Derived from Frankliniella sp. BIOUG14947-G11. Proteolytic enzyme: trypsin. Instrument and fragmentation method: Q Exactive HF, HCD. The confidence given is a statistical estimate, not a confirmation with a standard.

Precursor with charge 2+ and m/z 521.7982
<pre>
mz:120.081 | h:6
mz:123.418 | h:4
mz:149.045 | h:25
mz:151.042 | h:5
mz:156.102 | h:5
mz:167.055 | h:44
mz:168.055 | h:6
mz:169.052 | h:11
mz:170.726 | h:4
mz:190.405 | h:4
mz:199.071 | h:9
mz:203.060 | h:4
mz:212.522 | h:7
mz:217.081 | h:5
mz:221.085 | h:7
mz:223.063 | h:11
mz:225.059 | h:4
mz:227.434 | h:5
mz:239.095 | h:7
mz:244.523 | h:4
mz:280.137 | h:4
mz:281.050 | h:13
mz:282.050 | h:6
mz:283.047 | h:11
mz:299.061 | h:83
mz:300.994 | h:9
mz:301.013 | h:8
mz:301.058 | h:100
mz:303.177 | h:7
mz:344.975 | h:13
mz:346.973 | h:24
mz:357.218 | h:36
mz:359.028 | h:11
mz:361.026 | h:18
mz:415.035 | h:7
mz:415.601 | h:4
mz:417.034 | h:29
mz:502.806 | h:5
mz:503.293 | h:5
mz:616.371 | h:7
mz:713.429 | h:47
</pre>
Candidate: ESLPLK[Lactyl]GAR
ID confidence: 0.90
Modified residues: lactylation on K6
Elemental formula: C45H79N13O15
Theoretical neutral mass: 1041.5819 Da
Error: -0.0 ppm
Intensity explained: 18%
Bond coverage: 5 of 8
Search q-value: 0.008
Protein: Adenosylhomocysteinase (LOC113206074, A0A6J1SEM6)
Residues the ladder does not order: E1-S2, G7-R9
Labelled peaks: {"303.177": "y3", "503.293": "y4", "616.371": "y5", "713.429": "y6", "357.218": "y6^2+", "217.081": "b2", "199.071": "b2-H2O"}